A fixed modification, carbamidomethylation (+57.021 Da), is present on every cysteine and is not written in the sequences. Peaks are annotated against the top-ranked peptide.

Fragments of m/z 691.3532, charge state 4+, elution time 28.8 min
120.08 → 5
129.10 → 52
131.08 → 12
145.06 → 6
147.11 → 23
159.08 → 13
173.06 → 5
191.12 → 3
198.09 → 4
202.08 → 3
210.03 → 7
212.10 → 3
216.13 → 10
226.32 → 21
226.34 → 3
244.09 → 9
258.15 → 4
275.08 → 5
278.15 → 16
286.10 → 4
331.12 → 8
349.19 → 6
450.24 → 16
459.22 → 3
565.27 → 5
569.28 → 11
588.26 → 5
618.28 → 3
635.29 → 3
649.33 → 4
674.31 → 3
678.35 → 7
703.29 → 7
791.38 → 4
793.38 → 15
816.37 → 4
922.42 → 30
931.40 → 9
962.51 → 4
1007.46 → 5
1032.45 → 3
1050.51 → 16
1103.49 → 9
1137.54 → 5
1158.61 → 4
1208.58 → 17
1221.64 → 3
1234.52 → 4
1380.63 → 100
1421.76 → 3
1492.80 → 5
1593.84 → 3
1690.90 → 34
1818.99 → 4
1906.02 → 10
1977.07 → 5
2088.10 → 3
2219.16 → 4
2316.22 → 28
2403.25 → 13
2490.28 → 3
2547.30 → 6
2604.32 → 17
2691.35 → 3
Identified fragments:
1221.64 y11
1421.76 y13 +SL
1492.80 y14 +A
1593.84 y15 +T
1690.90 y16 +P
1818.99 y17 +K
1906.02 y18 +S
1977.07 y19 +A
2219.16 y21 +NQ
2316.22 y22 +P
1158.61 y22 2+
2403.25 y23 +S
2490.28 y24 +S
2547.30 y25 +G
2604.32 y26 +G
2691.35 y27 +S
159.08 b2 +AS
2088.10 y20-NH3
198.09 b3-H2O
131.08 a2
202.08 int. SGG
Peptide call: ASGGSSPNQASKPTASLSSHTRPPVQGR
Confidence: 99%
Mods: none
Chemical formula: C113H188N40O41
Monoisotopic mass: 2761.3856 Da
Matched intensity: 27%
Backbone bonds with an ion: 15 of 27
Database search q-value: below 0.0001
Observed mass: 2761.384 Da
Order taken from the database: N8-Q9, S16-L17, S18-R28
Probable co-eluting peptide: GDASKEDIDTAMK (2+), giving y1 147.11, b2 173.06, b3 244.09, y2 278.15, b4 331.12, y3 349.19, y4 450.24, b5 459.22, y5 565.27, b6 588.26, y6 678.35, b7 703.29, y7 793.38, b8 816.37, y8 922.42, b9 931.40, b10 1032.45, y9 1050.51, b11 1103.49, y10 1137.54, y11 1208.58, b12 1234.52

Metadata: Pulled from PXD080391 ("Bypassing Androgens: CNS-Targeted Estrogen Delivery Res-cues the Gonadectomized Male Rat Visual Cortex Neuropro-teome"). Origin (species): Rattus norvegicus. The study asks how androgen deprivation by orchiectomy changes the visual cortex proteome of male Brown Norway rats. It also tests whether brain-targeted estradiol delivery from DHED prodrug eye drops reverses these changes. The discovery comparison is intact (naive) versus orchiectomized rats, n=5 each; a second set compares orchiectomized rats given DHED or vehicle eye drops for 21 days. Conditions of this sample: strain: Brown Norway; material: visual cortex; treatment: orchiectomy. The peptides come from proteins digested with trypsin. For these measurements the instrument was Orbitrap Exploris 480.